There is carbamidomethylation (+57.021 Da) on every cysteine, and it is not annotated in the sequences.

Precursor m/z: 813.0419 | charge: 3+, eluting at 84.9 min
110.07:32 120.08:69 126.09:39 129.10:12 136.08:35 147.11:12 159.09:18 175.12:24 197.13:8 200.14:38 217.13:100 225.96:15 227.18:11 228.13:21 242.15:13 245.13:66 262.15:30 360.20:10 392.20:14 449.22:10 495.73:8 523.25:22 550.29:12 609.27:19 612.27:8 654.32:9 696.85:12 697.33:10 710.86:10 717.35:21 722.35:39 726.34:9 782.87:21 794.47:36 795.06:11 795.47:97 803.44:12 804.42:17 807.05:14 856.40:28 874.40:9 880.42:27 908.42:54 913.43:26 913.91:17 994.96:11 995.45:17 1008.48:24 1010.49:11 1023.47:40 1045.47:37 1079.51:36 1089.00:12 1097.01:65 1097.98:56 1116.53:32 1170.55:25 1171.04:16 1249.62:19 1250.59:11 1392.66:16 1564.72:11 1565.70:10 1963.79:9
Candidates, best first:
1. PFFGYNFGDYLAHWLSMESR, high
Modified residues: none
Calculated mass: 2436.0997 Da
Precursor error: +1.7 ppm
Bond coverage: 15 of 19
Neutral mass: 2436.104 Da
Residues whose order the peaks leave open: G8-D9, Y10-L11, S16-E18
Ions assigned: y1 = 175.12, y2 = 262.15, y5 = 609.27, y6 = 722.35, y7 = 908.42, y8 = 1045.47, y8(2+) = 523.25, y9 = 1116.53, y11 = 1392.66, y11(2+) = 696.85, y13 = 1564.72, y13(2+) = 782.87, y14(2+) = 856.40, y15(2+) = 913.43, y16(2+) = 994.96, y17(2+) = 1023.47, y18(2+) = 1097.01, y19(2+) = 1170.55, b2 = 245.13, b3 = 392.20, b4 = 449.22, b5 = 612.27, a2 = 217.13, p-H2O(3+) = 807.05, H immonium = 110.07, F immonium = 120.08, Y immonium = 136.08, W immonium = 159.09

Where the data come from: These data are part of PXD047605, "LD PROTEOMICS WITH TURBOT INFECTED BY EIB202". Sample: Scophthalmus maximus. Conditions of this sample: material: liver lipid droplets; time: 48 hours post-injection; treatment: PBS injection (control). enzyme=trypsin. Peptides were fragmented with HCD and the spectra were recorded on Q Exactive HF.